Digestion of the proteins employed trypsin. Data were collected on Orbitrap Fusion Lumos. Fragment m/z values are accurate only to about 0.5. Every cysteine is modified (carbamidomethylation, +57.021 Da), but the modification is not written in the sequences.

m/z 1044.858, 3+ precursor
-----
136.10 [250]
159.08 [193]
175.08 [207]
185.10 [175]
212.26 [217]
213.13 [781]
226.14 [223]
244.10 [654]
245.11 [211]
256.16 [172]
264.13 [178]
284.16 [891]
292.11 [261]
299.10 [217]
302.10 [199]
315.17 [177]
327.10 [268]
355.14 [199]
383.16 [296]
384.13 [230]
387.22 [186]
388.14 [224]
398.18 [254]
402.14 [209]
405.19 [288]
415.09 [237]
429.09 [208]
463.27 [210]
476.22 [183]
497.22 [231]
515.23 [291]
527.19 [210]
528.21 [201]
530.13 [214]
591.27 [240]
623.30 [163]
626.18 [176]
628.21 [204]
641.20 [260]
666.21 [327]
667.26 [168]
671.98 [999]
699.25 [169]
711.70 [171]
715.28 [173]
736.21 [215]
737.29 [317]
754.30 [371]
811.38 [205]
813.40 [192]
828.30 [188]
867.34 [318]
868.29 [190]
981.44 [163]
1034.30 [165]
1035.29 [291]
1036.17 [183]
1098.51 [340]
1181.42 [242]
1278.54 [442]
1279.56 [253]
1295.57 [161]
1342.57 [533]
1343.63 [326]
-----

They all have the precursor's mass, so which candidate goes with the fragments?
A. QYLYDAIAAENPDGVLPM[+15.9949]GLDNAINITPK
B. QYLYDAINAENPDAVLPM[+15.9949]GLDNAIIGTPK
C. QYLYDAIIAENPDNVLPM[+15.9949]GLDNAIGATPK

Select B (QYLYDAINAENPDAVLPM[+15.9949]GLDNAIIGTPK).

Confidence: near certain
Interpreted peaks: 136.10 = Y immonium, 226.14 = y2-H2O, 244.10 = y2, 264.13 = a2, 292.11 = b2, 327.10 = y3-H2O, 387.22 = b3-H2O, 388.14 = b3-NH3, 402.14 = y4, 405.19 = b3, 497.22 = y5-H2O, 515.23 = y5, 623.30 = y12 2+, 628.21 = y6, 666.21 = b5-NH3, 667.26 = b5-NH3 iso1, 671.98 = y13 2+, 699.25 = y7, 736.21 = b6-H2O, 737.29 = b6-NH3, 754.30 = b6, 813.40 = y8, 867.34 = b7, 868.29 = b7 iso1, 981.44 = b8, 1098.51 = y11, 1181.42 = b10, 1278.54 = b11-NH3, 1279.56 = b11-NH3 iso1, 1295.57 = b11, 1342.57 = y13, 1343.63 = y13 iso1